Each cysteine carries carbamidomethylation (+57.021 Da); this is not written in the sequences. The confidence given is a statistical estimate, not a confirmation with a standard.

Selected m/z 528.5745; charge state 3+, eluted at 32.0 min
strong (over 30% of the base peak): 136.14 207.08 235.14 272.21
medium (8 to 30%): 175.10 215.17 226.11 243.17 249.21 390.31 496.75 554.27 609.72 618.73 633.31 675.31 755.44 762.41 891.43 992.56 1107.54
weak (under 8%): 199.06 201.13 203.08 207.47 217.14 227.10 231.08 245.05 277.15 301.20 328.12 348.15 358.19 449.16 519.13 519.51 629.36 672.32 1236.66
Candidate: AYLEDTEENESKR (confidence 99%)
Modifications: none; Molecular formula: C65H102N18O28; Calculated mass: 1582.7111 Da; Error: -5.9 ppm; Measured neutral mass: 1582.702 Da; Residues whose order the peaks leave open: A1-Y2, S11-K12
Assignments:
* 136.14 = imm(Y)
* 175.10 = y1
* 207.08 = a2
* 217.14 = b2-H2O
* 235.14 = b2
* 249.21 = y6-H2O(3+) or y6-NH3(3+)
* 348.15 = b3
* 390.31 = y3
* 496.75 = y8(2+)
* 519.51 = y4
* 554.27 = y9(2+)
* 609.72 = y10-H2O(2+)
* 618.73 = y10(2+)
* 633.31 = y5
* 675.31 = y11(2+) or b6-H2O
* 762.41 = y6
* 891.43 = y7
* 992.56 = y8
* 1107.54 = y9
* 1236.66 = y10

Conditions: The sample was taken from Prymnesium parvum. Sample details: strain: 12B1; material: lyophilized cell pellet; extract: tryptic peptides (urea/SDS lysate). Digestion protease: trypsin. Peptides were fragmented with HCD and the spectra were recorded on Orbitrap Fusion. Fragment masses are of low resolution, good to about 0.5 m/z.